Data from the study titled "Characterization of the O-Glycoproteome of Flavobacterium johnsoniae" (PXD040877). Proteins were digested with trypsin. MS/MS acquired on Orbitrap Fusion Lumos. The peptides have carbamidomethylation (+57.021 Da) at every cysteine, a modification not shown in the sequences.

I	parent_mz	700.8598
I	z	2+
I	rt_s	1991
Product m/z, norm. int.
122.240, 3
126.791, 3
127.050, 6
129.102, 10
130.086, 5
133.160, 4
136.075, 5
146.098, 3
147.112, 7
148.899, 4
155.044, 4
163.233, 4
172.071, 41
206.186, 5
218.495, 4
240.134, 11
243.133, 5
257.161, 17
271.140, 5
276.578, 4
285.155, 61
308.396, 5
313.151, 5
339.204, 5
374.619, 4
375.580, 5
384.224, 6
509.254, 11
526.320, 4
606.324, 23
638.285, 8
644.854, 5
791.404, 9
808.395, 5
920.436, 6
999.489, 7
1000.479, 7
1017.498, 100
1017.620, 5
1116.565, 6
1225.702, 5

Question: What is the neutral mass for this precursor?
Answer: 1399.705 Da, calculated as (m/z − 1.00728) × 2.

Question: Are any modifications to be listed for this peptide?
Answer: No, there is none to report.

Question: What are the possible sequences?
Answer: GNIVPEANPNTFK - secure, 99%

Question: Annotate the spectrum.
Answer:
m/z 129.102: y1-H2O
m/z 130.086: y1-NH3
m/z 147.112: y1
m/z 155.044: b2-NH3
m/z 172.071: b2
m/z 257.161: a3
m/z 285.155: b3
m/z 313.151: int(PNT)
m/z 384.224: b4
m/z 509.254: y9(2+)
m/z 606.324: y5
m/z 791.404: y7
m/z 999.489: y9-H2O
m/z 1000.479: y9-NH3
m/z 1017.498: y9
m/z 1116.565: y10